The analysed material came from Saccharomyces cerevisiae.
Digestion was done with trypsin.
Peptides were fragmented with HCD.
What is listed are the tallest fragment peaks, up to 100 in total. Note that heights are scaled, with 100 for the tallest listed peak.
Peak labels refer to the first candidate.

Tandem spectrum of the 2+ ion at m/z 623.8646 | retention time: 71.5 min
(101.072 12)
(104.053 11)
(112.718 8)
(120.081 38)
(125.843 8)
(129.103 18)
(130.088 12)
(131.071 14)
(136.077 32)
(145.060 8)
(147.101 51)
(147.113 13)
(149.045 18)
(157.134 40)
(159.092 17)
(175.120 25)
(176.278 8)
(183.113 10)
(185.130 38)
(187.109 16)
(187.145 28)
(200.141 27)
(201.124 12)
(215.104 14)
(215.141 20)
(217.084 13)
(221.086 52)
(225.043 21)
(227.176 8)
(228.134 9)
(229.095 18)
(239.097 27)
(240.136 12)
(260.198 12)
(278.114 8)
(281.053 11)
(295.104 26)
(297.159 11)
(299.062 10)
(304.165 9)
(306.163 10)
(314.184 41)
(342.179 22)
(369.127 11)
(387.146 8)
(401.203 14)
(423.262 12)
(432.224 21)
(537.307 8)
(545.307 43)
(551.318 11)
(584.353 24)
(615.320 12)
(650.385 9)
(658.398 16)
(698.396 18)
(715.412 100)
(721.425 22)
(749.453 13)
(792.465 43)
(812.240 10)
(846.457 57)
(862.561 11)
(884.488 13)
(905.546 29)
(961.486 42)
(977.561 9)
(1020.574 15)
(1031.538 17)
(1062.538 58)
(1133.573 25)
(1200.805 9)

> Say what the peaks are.
y1 at 147.113, y2 at 260.198, y3 at 423.262, y5 at 551.318, y7 at 721.425, y8 at 792.465, y9 at 905.546, b4 at 229.095, b5 at 342.179, y1-H2O at 129.103, y1-NH3 at 130.088, a5 at 314.184, Imm-Y at 136.077

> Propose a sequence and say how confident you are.
GGGGLIAGIGAYLK
ID confidence: 0.99

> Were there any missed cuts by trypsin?
The peptide contains none.